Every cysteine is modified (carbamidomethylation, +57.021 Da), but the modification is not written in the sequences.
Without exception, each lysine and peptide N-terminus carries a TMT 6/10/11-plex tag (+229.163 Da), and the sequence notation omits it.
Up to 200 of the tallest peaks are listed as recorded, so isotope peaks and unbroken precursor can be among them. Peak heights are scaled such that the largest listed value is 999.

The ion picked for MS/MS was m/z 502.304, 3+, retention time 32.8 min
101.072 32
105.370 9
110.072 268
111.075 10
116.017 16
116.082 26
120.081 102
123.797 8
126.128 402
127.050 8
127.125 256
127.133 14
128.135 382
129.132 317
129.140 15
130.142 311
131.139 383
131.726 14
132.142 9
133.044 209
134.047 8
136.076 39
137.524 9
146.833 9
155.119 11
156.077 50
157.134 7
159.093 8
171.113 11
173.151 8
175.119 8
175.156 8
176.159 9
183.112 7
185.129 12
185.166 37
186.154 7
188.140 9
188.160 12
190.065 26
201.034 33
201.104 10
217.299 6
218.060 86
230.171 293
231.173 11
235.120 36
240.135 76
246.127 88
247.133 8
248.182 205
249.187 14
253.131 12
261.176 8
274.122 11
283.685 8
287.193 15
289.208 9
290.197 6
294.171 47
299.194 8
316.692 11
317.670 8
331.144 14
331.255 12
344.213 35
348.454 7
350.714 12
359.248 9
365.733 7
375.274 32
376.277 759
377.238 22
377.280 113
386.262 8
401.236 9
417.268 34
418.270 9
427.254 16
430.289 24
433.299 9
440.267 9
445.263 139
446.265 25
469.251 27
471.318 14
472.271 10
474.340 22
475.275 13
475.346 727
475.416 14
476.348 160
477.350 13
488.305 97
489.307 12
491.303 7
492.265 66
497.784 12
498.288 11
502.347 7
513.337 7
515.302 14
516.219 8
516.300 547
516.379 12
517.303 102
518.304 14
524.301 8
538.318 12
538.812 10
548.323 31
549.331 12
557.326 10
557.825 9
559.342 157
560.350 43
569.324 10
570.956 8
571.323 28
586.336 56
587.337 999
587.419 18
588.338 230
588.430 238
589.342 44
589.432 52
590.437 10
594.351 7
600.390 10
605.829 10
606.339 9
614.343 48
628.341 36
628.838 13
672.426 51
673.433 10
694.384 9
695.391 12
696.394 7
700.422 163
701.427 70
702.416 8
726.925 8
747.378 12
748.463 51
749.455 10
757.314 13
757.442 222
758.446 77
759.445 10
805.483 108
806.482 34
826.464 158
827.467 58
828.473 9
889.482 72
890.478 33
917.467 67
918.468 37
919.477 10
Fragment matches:
- 376.277: y1 +K
- 475.346: y2 +V
- 588.430: y3 +L
- 748.463: y4 +C
- 805.483: y5 +G
- 287.193: b1 +G
- 344.213: b2 +G
- 445.263: b3 +T
- 516.300: b4 +A
- 587.337: b5 +A
- 700.422: b6 +L
- 757.442: b7 +G
- 917.467: b8 +C
- 359.248: y1-NH3
- 427.254: b3-H2O
- 569.324: b5-H2O
- 417.268: a3
- 488.305: a4
- 559.342: a5
- 672.426: a6
- 889.482: a8
- 157.134: AL-CO internal
- 171.113: LG internal
- 185.129: AL internal
- 190.065: GC-CO internal
- 218.060: GC internal
- 246.127: CL-CO internal
- 274.122: CL internal
- 331.144: LGC internal
- 133.044: imm(C(cam))
- 230.171: whole tag
- 126.128: reporter ion
- 127.125: reporter ion
- 127.133: reporter ion
- 128.135: reporter ion
- 129.132: reporter ion
- 129.140: reporter ion
- 130.142: reporter ion
- 131.139: reporter ion
- 132.142: reporter ion iso1
- 134.047: imm(C(cam)) iso1
- 231.173: whole tag iso1
- 247.133: CL-CO internal iso1
- 377.280: y1 iso1
- 418.270: a3 iso1
- 446.265: b3 iso1
- 476.348: y2 iso1
- 477.350: y2 iso2
- 489.307: a4 iso1
- 517.303: b4 iso1
- 518.304: b4 iso2
- 560.350: a5 iso1
- 588.338: b5 iso1
- 589.342: b5 iso2
- 589.432: y3 iso1
- 590.437: y3 iso2
- 673.433: a6 iso1
- 701.427: b6 iso1
- 758.446: b7 iso1
- 759.445: b7 iso2
- 806.482: y5 iso1
- 890.478: a8 iso1
- 918.468: b8 iso1
- 919.477: b8 iso2
Rank 1: GGTAALGCLVK
Reliability: 99%
PTMs: only the fixed ones; Chemical formula: C60[13C]8H119N15[15N]2O18S; Calculated monoisotopic mass: 1503.8849 Da; Share of listed intensity explained: 79%; Bonds covered: 10 of 10; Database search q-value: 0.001; Observed mass: 1503.890 Da; Peptide ends: one end was not made by the enzyme; Order not shown by the fragments: none

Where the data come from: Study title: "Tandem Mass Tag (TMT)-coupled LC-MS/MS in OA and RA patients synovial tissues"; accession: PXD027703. The sample was prepared from Homo sapiens. The sample: run type: fraction series; material: synovial tissue; mixed groups: rheumatoid arthritis pools and osteoarthritis pools; extract: high pH reversed-phase peptide fraction. Digestion protease: trypsin. The mass spectrometer used was Q Exactive, with HCD as the fragmentation method.